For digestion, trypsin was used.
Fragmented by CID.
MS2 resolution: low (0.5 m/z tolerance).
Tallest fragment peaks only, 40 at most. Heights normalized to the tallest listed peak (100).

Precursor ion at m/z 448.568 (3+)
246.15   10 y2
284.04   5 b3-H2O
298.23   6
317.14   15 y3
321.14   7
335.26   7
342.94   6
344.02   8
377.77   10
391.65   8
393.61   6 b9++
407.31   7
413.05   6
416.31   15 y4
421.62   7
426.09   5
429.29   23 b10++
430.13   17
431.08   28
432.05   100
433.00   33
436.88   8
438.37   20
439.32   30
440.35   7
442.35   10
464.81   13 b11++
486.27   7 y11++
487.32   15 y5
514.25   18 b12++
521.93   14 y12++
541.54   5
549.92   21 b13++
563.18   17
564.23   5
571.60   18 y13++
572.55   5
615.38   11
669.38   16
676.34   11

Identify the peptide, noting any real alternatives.
DSVAAEAAAAAVAAR
Probability: 0.99
Other contenders: -

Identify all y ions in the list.
y2, y3, y4, y5, y11, y12 and y13.